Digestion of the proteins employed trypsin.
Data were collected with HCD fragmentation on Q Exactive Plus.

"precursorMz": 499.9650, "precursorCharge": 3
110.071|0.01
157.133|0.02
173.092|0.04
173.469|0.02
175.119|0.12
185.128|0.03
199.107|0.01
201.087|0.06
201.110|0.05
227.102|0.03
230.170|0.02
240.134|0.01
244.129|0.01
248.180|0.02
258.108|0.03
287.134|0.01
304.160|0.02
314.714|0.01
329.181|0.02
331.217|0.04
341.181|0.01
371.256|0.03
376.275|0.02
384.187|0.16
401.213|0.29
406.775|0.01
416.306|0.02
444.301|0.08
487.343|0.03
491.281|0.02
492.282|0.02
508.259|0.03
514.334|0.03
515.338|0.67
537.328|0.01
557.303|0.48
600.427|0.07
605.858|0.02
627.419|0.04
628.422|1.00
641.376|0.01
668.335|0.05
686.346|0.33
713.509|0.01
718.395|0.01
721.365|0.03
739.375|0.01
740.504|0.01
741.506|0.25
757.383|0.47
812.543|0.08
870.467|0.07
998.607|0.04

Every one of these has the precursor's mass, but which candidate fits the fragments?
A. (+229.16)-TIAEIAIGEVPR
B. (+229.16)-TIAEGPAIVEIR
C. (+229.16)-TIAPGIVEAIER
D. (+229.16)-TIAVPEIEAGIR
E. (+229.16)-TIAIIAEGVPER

The answer is E. The counts of b and y ions that match are 7 for A, 5 for B, 6 for C, 5 for D and 16 for E.

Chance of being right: 0.99
Interpreted peaks:
- internal IA-CO, 157.133
- internal AE-CO, 173.092
- y1, 175.119
- internal IA, 185.128
- internal PE-CO, 199.107
- internal AE, 201.087
- y3²⁺, 201.110
- internal PE, 227.102
- cleaved tag, 230.170
- internal AEG, 258.108
- y2-NH3, 287.134
- y2, 304.160
- b1, 331.217
- y3-NH3, 384.187
- y3, 401.213
- a2, 416.306
- b2, 444.301
- a3, 487.343
- y9²⁺, 492.282
- b3, 515.338
- y5, 557.303
- a4, 600.427
- b4, 628.422
- y6-H2O, 668.335
- y6, 686.346
- a5, 713.509
- y7-H2O, 739.375
- b5, 741.506
- y7, 757.383
- b6, 812.543
- y8, 870.467
- b8, 998.607